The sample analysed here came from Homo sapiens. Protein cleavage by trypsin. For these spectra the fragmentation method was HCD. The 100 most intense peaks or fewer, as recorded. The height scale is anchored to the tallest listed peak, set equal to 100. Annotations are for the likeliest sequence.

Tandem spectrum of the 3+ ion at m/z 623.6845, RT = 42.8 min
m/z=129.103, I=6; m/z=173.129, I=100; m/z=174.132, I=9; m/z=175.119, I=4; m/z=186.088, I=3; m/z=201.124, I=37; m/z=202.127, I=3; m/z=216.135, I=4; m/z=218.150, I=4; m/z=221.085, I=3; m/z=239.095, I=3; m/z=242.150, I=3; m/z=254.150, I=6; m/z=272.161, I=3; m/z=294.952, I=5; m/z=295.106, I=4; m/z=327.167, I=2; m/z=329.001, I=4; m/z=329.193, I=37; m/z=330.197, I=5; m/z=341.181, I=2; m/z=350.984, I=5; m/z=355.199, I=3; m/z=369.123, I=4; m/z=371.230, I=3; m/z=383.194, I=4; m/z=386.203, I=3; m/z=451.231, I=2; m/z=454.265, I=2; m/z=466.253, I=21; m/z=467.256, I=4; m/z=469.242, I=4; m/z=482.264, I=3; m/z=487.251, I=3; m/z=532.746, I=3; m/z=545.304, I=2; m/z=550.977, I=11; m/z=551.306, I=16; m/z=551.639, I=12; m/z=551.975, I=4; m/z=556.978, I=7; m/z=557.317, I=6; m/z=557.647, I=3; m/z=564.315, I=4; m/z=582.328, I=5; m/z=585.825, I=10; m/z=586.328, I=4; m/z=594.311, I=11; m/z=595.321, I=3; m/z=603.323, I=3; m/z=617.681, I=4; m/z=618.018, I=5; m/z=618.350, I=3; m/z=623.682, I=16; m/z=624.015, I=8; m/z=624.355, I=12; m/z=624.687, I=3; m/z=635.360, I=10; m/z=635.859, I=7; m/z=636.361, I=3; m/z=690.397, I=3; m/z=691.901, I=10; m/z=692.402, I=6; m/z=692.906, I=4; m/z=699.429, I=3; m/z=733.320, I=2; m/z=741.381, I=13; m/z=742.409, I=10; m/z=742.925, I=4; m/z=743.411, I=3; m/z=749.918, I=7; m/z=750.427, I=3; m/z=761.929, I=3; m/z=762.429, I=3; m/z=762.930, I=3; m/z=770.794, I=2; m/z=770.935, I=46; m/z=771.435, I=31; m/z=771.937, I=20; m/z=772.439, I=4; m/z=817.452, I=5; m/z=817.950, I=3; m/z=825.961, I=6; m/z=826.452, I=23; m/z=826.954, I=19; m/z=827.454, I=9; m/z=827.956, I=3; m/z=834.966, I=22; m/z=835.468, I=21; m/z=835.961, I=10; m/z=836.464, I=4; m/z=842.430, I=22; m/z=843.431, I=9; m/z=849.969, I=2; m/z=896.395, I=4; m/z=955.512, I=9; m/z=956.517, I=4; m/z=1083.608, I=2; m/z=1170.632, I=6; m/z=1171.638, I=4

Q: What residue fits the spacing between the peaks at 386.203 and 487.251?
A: Measured gap 101.048 versus residue mass 101.048: a match to threonine (T).

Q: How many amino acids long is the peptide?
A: Length: 17 residues.

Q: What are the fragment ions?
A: 175.119 y1, 329.193 y3, 466.253 y4, 594.311 y5, 741.381 y6, 842.430 y7, 955.512 y8, 1083.608 y9, 1170.632 y10, 585.825 y10++, 635.360 y11++, 691.901 y12++, 834.966 y15++, 556.978 y15+++, 201.124 b2, 386.203 b4, 487.251 b5, 770.935 b14++, 825.961 y15-H2O++, 826.452 y15-NH3++, 469.242 b5-H2O, 582.328 b6-H2O, 761.929 b14-H2O++, 173.129 a2, 617.681 precursor-H2O+++, 623.682 precursor+++, 186.088 internal QG, 216.135 internal SK, 242.150 internal LQ, 254.150 internal GTL-H2O, 272.161 internal GTL, 371.230 internal GTLV, 174.132 a2 isotope, 202.127 b2 isotope, 330.197 y3 isotope, 467.256 y4 isotope, 557.317 y15+++ isotope, 557.647 y15+++ 2nd isotope, 586.328 y10++ isotope, 618.018 precursor-H2O+++ isotope, 618.350 precursor-H2O+++ 2nd isotope, 624.015 precursor+++ isotope, 624.355 precursor+++ 2nd isotope, 624.687 precursor+++ 3rd isotope, 635.859 y11++ isotope, 636.361 y11++ 2nd isotope, 692.402 y12++ isotope, 692.906 y12++ 2nd isotope, 762.429 b14-H2O++ isotope, 762.930 b14-H2O++ 2nd isotope, 771.435 b14++ isotope, 771.937 b14++ 2nd isotope, 772.439 b14++ 3rd isotope, 826.954 y15-NH3++ isotope, 827.454 y15-NH3++ 2nd isotope, 827.956 y15-NH3++ 3rd isotope, 835.468 y15++ isotope, 843.431 y7 isotope, 956.517 y8 isotope, 1171.638 y10 isotope

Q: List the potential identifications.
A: SLQGTLVSKITFQHPGR
Chance of being right: 99%